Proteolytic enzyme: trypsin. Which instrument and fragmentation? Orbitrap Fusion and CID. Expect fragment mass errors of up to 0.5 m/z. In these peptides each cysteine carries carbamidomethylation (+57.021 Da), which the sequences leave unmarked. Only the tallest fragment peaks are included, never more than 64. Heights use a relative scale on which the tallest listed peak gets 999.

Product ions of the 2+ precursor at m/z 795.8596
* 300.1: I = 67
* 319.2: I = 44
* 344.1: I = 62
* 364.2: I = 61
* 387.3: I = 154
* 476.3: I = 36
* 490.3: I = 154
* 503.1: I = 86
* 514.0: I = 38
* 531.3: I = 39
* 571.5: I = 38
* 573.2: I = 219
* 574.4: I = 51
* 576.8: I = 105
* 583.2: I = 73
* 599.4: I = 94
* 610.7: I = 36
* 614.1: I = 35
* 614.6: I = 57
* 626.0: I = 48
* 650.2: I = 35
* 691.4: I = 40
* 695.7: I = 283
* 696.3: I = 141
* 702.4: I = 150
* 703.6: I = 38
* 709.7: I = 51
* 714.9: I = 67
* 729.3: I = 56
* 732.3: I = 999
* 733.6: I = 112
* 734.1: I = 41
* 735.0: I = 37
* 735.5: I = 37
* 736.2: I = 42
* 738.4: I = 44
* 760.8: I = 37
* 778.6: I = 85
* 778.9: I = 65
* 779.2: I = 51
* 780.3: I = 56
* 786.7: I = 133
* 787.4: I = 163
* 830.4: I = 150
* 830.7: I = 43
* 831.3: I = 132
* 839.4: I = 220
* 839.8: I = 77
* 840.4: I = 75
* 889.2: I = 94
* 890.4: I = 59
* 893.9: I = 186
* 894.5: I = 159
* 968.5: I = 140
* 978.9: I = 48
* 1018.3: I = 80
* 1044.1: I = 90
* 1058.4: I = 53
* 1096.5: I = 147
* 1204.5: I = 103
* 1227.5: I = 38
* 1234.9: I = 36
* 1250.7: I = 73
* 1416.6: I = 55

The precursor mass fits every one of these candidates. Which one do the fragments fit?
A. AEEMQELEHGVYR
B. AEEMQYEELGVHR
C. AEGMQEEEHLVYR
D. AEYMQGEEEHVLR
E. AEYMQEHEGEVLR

Which one? E, AEYMQEHEGEVLR. Matches among the b and y ions: 4 for A, 4 for B, 3 for C, 10 for D and 15 for E.

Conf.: confident, 99%
Peak annotations:
364.2  b3
387.3  y3
573.2  y5
574.4  y5 iso1
695.7  y11 2+
702.4  y6
703.6  y6 iso1
734.1  b6-H2O
786.7  precursor-H2O 2+
839.4  y7
889.2  b7
890.4  b7 iso1
968.5  y8
1018.3  b8
1058.4  b9-NH3
1096.5  y9
1204.5  b10
1227.5  y10
1416.6  b12